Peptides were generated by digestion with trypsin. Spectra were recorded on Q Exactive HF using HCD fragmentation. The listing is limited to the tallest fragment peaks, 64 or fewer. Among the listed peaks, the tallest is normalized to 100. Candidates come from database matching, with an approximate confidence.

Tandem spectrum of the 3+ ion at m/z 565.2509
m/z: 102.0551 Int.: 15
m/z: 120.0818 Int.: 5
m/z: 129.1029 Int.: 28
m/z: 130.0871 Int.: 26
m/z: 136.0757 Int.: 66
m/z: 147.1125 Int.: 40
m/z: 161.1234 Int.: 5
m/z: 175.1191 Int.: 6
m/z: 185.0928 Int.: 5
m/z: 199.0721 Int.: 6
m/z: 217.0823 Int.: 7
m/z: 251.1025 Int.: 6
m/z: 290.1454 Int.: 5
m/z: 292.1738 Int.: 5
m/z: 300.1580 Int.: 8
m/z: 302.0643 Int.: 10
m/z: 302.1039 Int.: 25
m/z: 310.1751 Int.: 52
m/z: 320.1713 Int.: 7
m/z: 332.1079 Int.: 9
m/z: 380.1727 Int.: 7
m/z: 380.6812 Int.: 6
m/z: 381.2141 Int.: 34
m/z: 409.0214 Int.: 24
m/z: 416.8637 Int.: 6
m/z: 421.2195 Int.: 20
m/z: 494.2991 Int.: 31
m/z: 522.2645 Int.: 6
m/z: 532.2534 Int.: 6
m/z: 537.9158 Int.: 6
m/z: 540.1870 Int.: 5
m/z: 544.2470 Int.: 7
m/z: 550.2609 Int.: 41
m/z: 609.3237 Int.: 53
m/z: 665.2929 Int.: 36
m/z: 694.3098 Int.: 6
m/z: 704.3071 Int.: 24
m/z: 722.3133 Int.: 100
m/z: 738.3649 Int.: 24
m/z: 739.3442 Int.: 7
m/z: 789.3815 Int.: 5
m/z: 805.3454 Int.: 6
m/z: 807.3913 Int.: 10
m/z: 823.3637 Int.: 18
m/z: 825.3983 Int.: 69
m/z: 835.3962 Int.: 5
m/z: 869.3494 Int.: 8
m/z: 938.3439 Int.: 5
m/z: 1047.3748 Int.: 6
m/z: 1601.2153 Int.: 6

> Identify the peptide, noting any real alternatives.
1) RYTEN(deam)GM(ox)SEDLAYK - 99%

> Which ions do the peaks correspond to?
| m/z | ion |
|---|---|
| 102.0551 | imm E |
| 129.1029 | y1-H2O |
| 130.0871 | y1-NH3 |
| 136.0757 | imm Y |
| 147.1125 | y1 |
| 199.0721 | internal SE-H2O |
| 217.0823 | internal SE |
| 292.1738 | a2 |
| 310.1751 | y2 |
| 320.1713 | b2 |
| 332.1079 | internal SED |
| 381.2141 | y3 |
| 421.2195 | b3 |
| 494.2991 | y4 |
| 522.2645 | a4 |
| 532.2534 | b4-H2O |
| 550.2609 | b4 |
| 609.3237 | y5 |
| 665.2929 | b5 |
| 704.3071 | b6-H2O |
| 722.3133 | b6 |
| 738.3649 | y6 |
| 805.3454 | b7-CH4SO |
| 807.3913 | y7-H2O |
| 825.3983 | y7 |
| 869.3494 | b7 |

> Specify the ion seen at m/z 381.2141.
The ion observed at m/z 381.2141 is y3. It represents the last 3 residues (AYK), charge 1+.